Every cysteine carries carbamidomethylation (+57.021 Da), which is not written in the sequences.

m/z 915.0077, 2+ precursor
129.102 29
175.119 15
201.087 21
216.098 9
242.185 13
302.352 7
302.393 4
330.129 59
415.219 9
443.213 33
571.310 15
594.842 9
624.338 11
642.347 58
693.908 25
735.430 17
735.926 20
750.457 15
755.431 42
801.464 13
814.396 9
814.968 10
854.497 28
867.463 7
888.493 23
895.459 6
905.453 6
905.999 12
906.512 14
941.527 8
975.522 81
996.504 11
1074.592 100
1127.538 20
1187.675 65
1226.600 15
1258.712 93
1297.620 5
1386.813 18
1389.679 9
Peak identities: y10+ at 1074.59; y12+ at 1258.71; y9+ at 975.52; y11+ at 1187.68; b3+ at 330.13; b6+ at 642.35; b7+ at 755.43; b4+ at 443.21; b8+ at 854.50; y13++ at 693.91; y8+ at 888.49; b2+ at 201.09; y13+ at 1386.81; b5+ at 571.31; y14++ at 750.46; y1+ at 175.12; LK internal at 242.19; y7+ at 801.46; precursor-H2O++ at 906.00; b6-H2O+ at 624.34; y15++ at 814.97; a4+ at 415.22; b9+ at 941.53
Best match: AEELKAIVSSSNQALLR (99%)
Mods: none | Formula: C78H137N23O27 | Calculated monoisotopic mass: 1828.0054 Da | Intensity explained: 79% | Cleavages seen: 10 of 16 | Measured neutral mass: 1828.001 Da | Order not shown by the fragments: A1-E2, S11-L16
Probable second peptide in the scan: LAQQYVMTSLQQEYK, charge 2, m/z 915.46; its peaks: y7+ at 895.46; y8+ at 996.50; y9+ at 1127.54; y11+ at 1389.68

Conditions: The sample under study is from Homo sapiens. The sample: material: cultured breast cancer cells. Enzyme: trypsin. Fragmented using HCD.